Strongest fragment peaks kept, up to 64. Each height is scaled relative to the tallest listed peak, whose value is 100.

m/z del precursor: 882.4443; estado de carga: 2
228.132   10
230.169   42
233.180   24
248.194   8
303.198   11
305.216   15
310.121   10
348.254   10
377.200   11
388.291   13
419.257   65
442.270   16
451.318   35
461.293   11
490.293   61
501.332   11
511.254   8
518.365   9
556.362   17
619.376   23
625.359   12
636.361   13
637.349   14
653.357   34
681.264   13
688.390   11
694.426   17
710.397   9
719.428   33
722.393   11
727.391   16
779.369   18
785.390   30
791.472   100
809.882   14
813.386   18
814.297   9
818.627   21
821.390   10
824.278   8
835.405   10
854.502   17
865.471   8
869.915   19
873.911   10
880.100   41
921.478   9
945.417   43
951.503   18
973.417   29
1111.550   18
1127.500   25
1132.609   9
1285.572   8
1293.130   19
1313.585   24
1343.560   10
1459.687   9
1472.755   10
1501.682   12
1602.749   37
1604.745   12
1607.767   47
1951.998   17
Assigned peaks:
305.216 → cleaved tag
419.257 → b1
451.318 → y1
490.293 → b2
625.359 → a3
653.357 → b3
694.426 → y3
785.390 → a4
791.472 → y4
813.386 → b4
945.417 → a5
951.503 → y5
973.417 → b5
1127.500 → b7
1285.572 → a8
1313.585 → b8
Sequence: [+304.2071]-NAYC[+57.0215]C[+57.0215]PGWK[+304.2071]
Certainty: very strong, 99%
Error: -2.3 ppm
Share of listed intensity explained: 42%
Cleavages seen: 8 of 8
Protein match: Fibrillin-1 (FBN1, P35555)
Location: 64-72
Species: Homo sapiens
Observed mass: 1762.874 Da
Order not fixed by the main ion series: none

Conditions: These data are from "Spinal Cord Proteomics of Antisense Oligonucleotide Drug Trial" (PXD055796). Taxon: Homo sapiens. The sample: run type: fraction series; material: spinal cord tissue; extract: high-pH reversed-phase peptide fraction; fraction: 06. The proteins underwent trypsin digestion. The measurements used Orbitrap Astral as the mass spectrometer and HCD for fragmentation.